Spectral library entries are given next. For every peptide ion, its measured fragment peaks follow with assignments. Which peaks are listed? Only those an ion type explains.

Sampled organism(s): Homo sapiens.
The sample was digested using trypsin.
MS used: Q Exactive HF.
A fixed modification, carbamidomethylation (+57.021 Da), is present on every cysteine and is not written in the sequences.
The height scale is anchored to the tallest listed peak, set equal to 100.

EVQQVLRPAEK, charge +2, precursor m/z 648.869
129.10/20.8 [y1-H2O]
130.09/20.0 [y1-NH3]
147.11/32.6 [y1]
169.10/5.2 [int. PA]
201.12/98.3 [a2]
211.11/26.2 [b2-H2O]
228.14/13.8 [int. VQ]
229.12/16.7 [b2]
257.13/22.2 [int. QQ]
258.15/12.6 [y2-H2O]
276.16/11.5 [y2]
298.14/9.6 [int. PAE]
339.17/41.8 [b3-H2O]
356.19/15.5 [int. VQQ]
357.18/17.2 [b3]
444.25/48.4 [y4]
462.27/7.3 [y8-NH3^2]
467.23/14.6 [b4-H2O]
485.24/14.7 [b4]
525.81/40.2 [y9-H2O^2]
526.30/66.0 [y9-NH3^2]
534.81/22.4 [y9^2]
566.30/6.9 [b5-H2O]
583.33/5.4 [y5-NH3]
600.35/44.5 [y5]
639.87/23.5 [parent-H2O^2]
713.43/84.2 [y6]
812.50/82.1 [y7]
835.48/9.5 [b7-H2O]
853.49/26.1 [b7]
923.53/23.4 [y8-NH3]
940.56/100.0 [y8]
1021.58/6.0 [b9]
1051.60/27.1 [y9-NH3]
1068.62/60.3 [y9]
1122.63/5.9 [a10]
1132.62/5.7 [b10-H2O]
1150.63/15.6 [b10]
Posterior probability: 99%

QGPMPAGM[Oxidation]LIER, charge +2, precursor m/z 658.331
158.09/11.3 [a2]
168.08/20.5 [b2-H2O]
175.12/56.6 [y1]
186.09/10.9 [b2]
266.11/69.2 [b3-NH3]
283.14/25.0 [b3]
396.18/14.8 [b4-H2O]
419.74/12.2 [y8-CH4SO^2]
451.74/53.5 [y8^2]
649.32/36.4 [parent-H2O^2]
734.39/24.4 [y6]
805.43/18.5 [y7]
838.48/100.0 [y8-CH4SO]
902.48/97.9 [y8]
969.52/9.5 [y9-CH4SO]
1066.58/21.9 [y10-CH4SO]
1130.58/8.4 [y10]
Posterior probability: 99%